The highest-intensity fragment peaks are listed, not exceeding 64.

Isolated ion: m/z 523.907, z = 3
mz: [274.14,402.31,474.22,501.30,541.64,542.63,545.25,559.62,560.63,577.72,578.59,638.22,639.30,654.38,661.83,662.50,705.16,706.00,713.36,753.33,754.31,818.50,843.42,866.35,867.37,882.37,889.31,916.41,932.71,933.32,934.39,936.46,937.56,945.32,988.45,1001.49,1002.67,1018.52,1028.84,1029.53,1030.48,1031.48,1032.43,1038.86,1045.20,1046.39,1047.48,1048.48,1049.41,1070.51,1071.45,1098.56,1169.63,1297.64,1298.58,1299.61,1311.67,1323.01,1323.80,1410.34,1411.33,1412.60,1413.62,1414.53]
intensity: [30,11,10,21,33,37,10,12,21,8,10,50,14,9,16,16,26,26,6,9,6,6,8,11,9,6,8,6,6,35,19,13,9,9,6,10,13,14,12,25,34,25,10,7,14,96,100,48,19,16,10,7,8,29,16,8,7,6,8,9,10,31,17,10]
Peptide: SGSQPAC(cam)LDHVQDR
Estimated confidence: 0.99
Mods: carbamidomethylation on C7; Molecular formula: C62H100N22O24S; Calculated mass: 1568.7002 Da; Explained intensity: 28%; Bonds covered: 10 of 13; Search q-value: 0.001; Neutral mass: 1568.699 Da; Residues whose order the peaks leave open: S1-S3, Q4-P5
Fragment annotation: z2 274.14 | z3 402.31 | z4 501.30 | z5 638.22 | z6 753.33 | z7 866.35 | z11 2+ 661.83 | c5 474.22 | c6 545.25 | c7 705.16 | c8 818.50 | c9 933.32 | c10 1070.51 | c11 1169.63 | c12 1297.64 | c13 1412.60

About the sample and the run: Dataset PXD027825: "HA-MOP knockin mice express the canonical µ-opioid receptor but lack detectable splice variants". The sample is from Mus musculus. Brain lysate HA immunoprecipitation, reduction/alkylation, SDS-PAGE, in-gel trypsin digestion of HA-MOP band; nanoLC (Ultimate 3000) on LTQ Orbitrap Velos with decision-tree CID/ETD, 3-4 technical replicate injections. Enzyme used for proteolysis: trypsin. Instrument and fragmentation method: LTQ Orbitrap Velos, ETD. MS2 resolution: low (0.5 m/z tolerance).